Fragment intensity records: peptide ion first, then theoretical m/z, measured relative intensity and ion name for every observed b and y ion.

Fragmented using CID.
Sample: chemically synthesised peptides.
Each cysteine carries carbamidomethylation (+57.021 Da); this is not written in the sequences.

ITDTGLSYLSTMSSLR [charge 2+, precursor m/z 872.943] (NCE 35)
pk 288.203 3 = y2+;
pk 330.166 2 = b3+;
pk 375.235 15 = y3+;
pk 431.214 4 = b4+;
pk 462.267 28 = y4+;
pk 488.235 10 = b5+;
pk 593.308 24 = y5+;
pk 601.319 20 = b6+;
pk 629.329 1 = y11++;
pk 688.351 13 = b7+;
pk 694.355 36 = y6+;
pk 708.364 3 = y13++;
pk 765.877 6 = y14++;
pk 781.387 95 = y7+;
pk 816.401 9 = y15++;
pk 851.415 27 = b8+;
pk 894.471 72 = y8+;
pk 964.499 33 = b9+;
pk 1051.531 9 = b10+;
pk 1057.535 61 = y9+;
pk 1144.567 100 = y10+;
pk 1152.578 5 = b11+;
pk 1257.651 17 = y11+;
pk 1283.619 8 = b12+;
pk 1314.672 19 = y12+;
pk 1370.651 7 = b13+;
pk 1415.720 5 = y13+;
pk 1457.683 2 = b14+;
pk 1530.747 6 = y14+;
pk 1570.767 3 = b15+

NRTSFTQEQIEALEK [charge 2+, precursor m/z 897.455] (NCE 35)
pk 271.151 4 = b2+;
pk 276.155 8 = y2+;
pk 372.199 3 = b3+;
pk 389.239 17 = y3+;
pk 459.231 6 = b4+;
pk 460.277 43 = y4+;
pk 480.256 1 = y8++;
pk 482.728 6 = b8++;
pk 546.757 8 = b9++;
pk 589.319 31 = y5+;
pk 594.809 6 = y10++;
pk 603.299 18 = b10++;
pk 606.299 21 = b5+;
pk 667.820 19 = b11++;
pk 668.343 3 = y11++;
pk 702.403 25 = y6+;
pk 703.339 25 = b12++;
pk 707.347 18 = b6+;
pk 711.859 4 = y12++;
pk 759.881 8 = b13++;
pk 762.383 3 = y13++;
pk 824.402 14 = b14++;
pk 830.462 21 = y7+;
pk 835.406 33 = b7+;
pk 840.434 6 = y14++;
pk 959.504 14 = y8+;
pk 964.448 44 = b8+;
pk 1087.563 10 = y9+;
pk 1092.507 50 = b9+;
pk 1188.611 22 = y10+;
pk 1205.591 64 = b10+;
pk 1334.634 100 = b11+;
pk 1335.679 39 = y11+;
pk 1405.671 58 = b12+;
pk 1422.711 8 = y12+;
pk 1518.755 64 = b13+;
pk 1523.759 11 = y13+;
pk 1647.797 43 = b14+

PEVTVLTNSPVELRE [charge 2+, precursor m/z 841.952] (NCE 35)
pk 304.162 14 = y2+;
pk 326.171 25 = b3+;
pk 415.224 1 = y7++;
pk 417.246 17 = y3+;
pk 427.219 9 = b4+;
pk 472.246 2 = y8++;
pk 522.770 5 = y9++;
pk 526.287 22 = b5+;
pk 546.288 22 = y4+;
pk 579.312 3 = y10++;
pk 639.371 28 = b6+;
pk 645.357 6 = y5+;
pk 679.370 6 = y12++;
pk 728.904 31 = y13++;
pk 740.419 21 = b7+;
pk 742.409 75 = y6+;
pk 768.425 74 = b14++;
pk 793.425 26 = y14++;
pk 829.441 33 = y7+;
pk 854.462 6 = b8+;
pk 941.494 28 = b9+;
pk 943.484 59 = y8+;
pk 1038.547 6 = b10+;
pk 1044.532 91 = y9+;
pk 1137.615 14 = b11+;
pk 1157.616 100 = y10+;
pk 1256.684 19 = y11+;
pk 1266.658 14 = b12+;
pk 1357.732 18 = y12+;
pk 1379.742 15 = b13+;
pk 1456.801 12 = y13+

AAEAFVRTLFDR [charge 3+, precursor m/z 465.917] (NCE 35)
pk 143.081 6 = b2+;
pk 219.111 1 = y3++;
pk 272.124 5 = b3+;
pk 343.161 5 = b4+;
pk 373.203 13 = b7++;
pk 404.227 9 = y6++;
pk 423.727 6 = b8++;
pk 437.214 26 = y3+;
pk 453.761 17 = y7++;
pk 480.269 15 = b9++;
pk 490.230 3 = b5+;
pk 527.296 39 = y8++;
pk 550.298 2 = y4+;
pk 553.803 4 = b10++;
pk 562.814 52 = y9++;
pk 589.298 2 = b6+;
pk 627.336 100 = y10++;
pk 651.346 7 = y5+;
pk 662.854 16 = y11++;
pk 745.399 1 = b7+;
pk 846.447 2 = b8+

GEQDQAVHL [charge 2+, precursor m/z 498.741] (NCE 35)
pk 187.071 14 = b2+;
pk 269.161 57 = y2+;
pk 315.130 10 = b3+;
pk 368.229 18 = y3+;
pk 405.709 100 = y7++;
pk 430.157 11 = b4+;
pk 433.194 15 = b8++;
pk 439.266 37 = y4+;
pk 470.230 3 = y8++;
pk 558.215 16 = b5+;
pk 567.325 14 = y5+;
pk 629.253 10 = b6+;
pk 682.352 41 = y6+;
pk 728.321 40 = b7+;
pk 810.410 26 = y7+;
pk 865.380 2 = b8+

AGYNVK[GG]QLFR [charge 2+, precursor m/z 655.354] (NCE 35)
pk 292.129 3 = b3+;
pk 322.187 51 = y2+;
pk 374.193 13 = b6++;
pk 403.238 6 = y5++;
pk 406.172 14 = b4+;
pk 435.271 34 = y3+;
pk 438.222 6 = b7++;
pk 452.772 12 = y6++;
pk 505.241 22 = b5+;
pk 509.793 25 = y7++;
pk 563.330 100 = y4+;
pk 568.298 10 = b9++;
pk 591.325 47 = y8++;
pk 747.378 38 = b6+;
pk 805.468 88 = y5+;
pk 875.437 23 = b7+;
pk 904.536 26 = y6+;
pk 988.521 32 = b8+;
pk 1018.579 22 = y7+;
pk 1135.589 29 = b9+;
pk 1181.643 8 = y8+

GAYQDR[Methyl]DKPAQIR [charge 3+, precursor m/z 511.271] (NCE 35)
pk 175.119 2 = y1+;
pk 244.153 2 = y4++;
pk 288.203 2 = y2+;
pk 292.129 12 = b3+;
pk 292.679 37 = y5++;
pk 356.727 16 = y6++;
pk 410.683 27 = b7++;
pk 414.240 8 = y7++;
pk 416.262 9 = y3+;
pk 420.188 2 = b4+;
pk 474.730 11 = b8++;
pk 487.299 19 = y4+;
pk 499.299 64 = y8++;
pk 523.257 3 = b9++;
pk 535.215 5 = b5+;
pk 556.812 15 = y9++;
pk 558.775 1 = b10++;
pk 584.352 100 = y5+;
pk 620.841 19 = y10++;
pk 622.805 2 = b11++;
pk 679.347 3 = b12++;
pk 702.373 31 = y11++;
pk 705.331 3 = b6+;
pk 712.446 2 = y6+;
pk 820.358 23 = b7+;
pk 948.453 15 = b8+

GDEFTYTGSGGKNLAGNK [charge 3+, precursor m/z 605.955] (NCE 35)
pk 173.056 2 = b2+;
pk 302.098 6 = b3+;
pk 389.214 3 = y4+;
pk 449.167 9 = b4+;
pk 473.259 1 = y10++;
pk 502.298 11 = y5+;
pk 550.214 7 = b5+;
pk 552.294 16 = y12++;
pk 600.762 1 = b12++;
pk 616.341 1 = y6+;
pk 633.826 26 = y13++;
pk 684.349 100 = y14++;
pk 713.278 3 = b6+;
pk 714.326 4 = b14++;
pk 749.844 8 = b15++;
pk 757.884 69 = y15++;
pk 814.325 4 = b7+;
pk 822.405 31 = y16++

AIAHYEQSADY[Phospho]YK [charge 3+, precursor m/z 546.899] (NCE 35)
pk 185.128 6 = b2+;
pk 310.176 5 = y2+;
pk 334.620 3 = y4++;
pk 343.169 3 = b6++;
pk 370.139 19 = y5++;
pk 393.224 6 = b4+;
pk 407.198 28 = b7++;
pk 413.655 18 = y6++;
pk 450.714 45 = b8++;
pk 477.684 42 = y7++;
pk 486.233 34 = b9++;
pk 553.206 10 = y3+;
pk 556.288 1 = b5+;
pk 623.737 4 = y9++;
pk 665.261 7 = b11++;
pk 668.233 100 = y4+;
pk 685.330 12 = b6+;
pk 692.266 2 = y10++;
pk 727.785 56 = y11++;
pk 739.270 41 = y5+;
pk 746.793 2 = b12++;
pk 784.327 2 = y12++;
pk 813.389 13 = b7+;
pk 826.302 30 = y6+;
pk 900.421 7 = b8+;
pk 971.458 1 = b9+

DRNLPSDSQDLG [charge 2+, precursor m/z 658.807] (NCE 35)
pk 304.150 1 = y3+;
pk 386.178 2 = b3+;
pk 432.209 3 = y4+;
pk 499.262 41 = b4+;
pk 507.236 2 = b9++;
pk 519.241 3 = y5+;
pk 564.749 32 = b10++;
pk 596.315 3 = b5+;
pk 621.291 100 = b11++;
pk 634.268 1 = y6+;
pk 683.347 4 = b6+;
pk 721.300 1 = y7+;
pk 798.374 8 = b7+;
pk 818.353 36 = y8+;
pk 885.406 3 = b8+;
pk 931.437 1 = y9+;
pk 1013.465 7 = b9+;
pk 1128.492 11 = b10+

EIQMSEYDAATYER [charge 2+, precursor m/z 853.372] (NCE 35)
pk 304.162 8 = y2+;
pk 371.193 14 = b3+;
pk 467.225 40 = y3+;
pk 502.233 8 = b4+;
pk 568.273 98 = y4+;
pk 589.265 8 = b5+;
pk 639.310 57 = y5+;
pk 668.280 2 = y11++;
pk 710.347 35 = y6+;
pk 718.308 14 = b6+;
pk 732.309 62 = y12++;
pk 788.851 2 = y13++;
pk 825.374 62 = y7+;
pk 881.371 15 = b7+;
pk 988.437 100 = y8+;
pk 996.398 17 = b8+;
pk 1067.435 21 = b9+;
pk 1117.480 54 = y9+;
pk 1138.472 39 = b10+;
pk 1204.512 92 = y10+;
pk 1239.520 18 = b11+;
pk 1335.552 46 = y11+;
pk 1402.583 4 = b12+;
pk 1463.611 6 = y12+;
pk 1531.626 5 = b13+

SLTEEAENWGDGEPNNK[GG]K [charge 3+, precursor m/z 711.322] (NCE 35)
pk 302.171 3 = b3+;
pk 357.698 20 = y5++;
pk 389.251 2 = y2+;
pk 431.214 2 = b4+;
pk 450.730 6 = y7++;
pk 503.294 2 = y3+;
pk 508.244 3 = y8++;
pk 536.755 9 = y9++;
pk 560.256 4 = b5+;
pk 617.337 3 = y4+;
pk 629.794 9 = y10++;
pk 631.293 4 = b6+;
pk 686.816 18 = y11++;
pk 714.389 12 = y5+;
pk 751.337 17 = y12++;
pk 760.336 2 = b7+;
pk 786.856 35 = y13++;
pk 843.432 3 = y6+;
pk 851.377 46 = y14++;
pk 874.379 1 = b8+;
pk 900.453 4 = y7+;
pk 915.898 36 = y15++;
pk 966.422 100 = y16++;
pk 993.427 2 = b17++;
pk 1015.480 2 = y8+;
pk 1060.458 2 = b9+;
pk 1072.502 3 = y9+;
pk 1117.480 1 = b10+;
pk 1232.507 1 = b11+

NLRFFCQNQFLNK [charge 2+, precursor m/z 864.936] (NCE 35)
pk 261.156 17 = y2+;
pk 374.240 42 = y3+;
pk 384.235 38 = b3+;
pk 419.705 8 = b6++;
pk 446.238 12 = y7++;
pk 521.308 54 = y4+;
pk 531.304 25 = b4+;
pk 540.756 21 = b8++;
pk 599.787 17 = y9++;
pk 604.785 38 = b9++;
pk 649.367 21 = y5+;
pk 673.322 17 = y10++;
pk 678.372 96 = b5+;
pk 734.861 21 = b11++;
pk 751.372 33 = y11++;
pk 763.410 58 = y6+;
pk 791.883 100 = b12++;
pk 807.914 50 = y12++;
pk 838.403 79 = b6+;
pk 891.468 21 = y7+;
pk 966.461 38 = b7+;
pk 1051.499 29 = y8+;
pk 1080.504 58 = b8+;
pk 1208.563 88 = b9+;
pk 1345.636 29 = y10+;
pk 1355.631 96 = b10+;
pk 1468.715 100 = b11+;
pk 1582.758 46 = b12+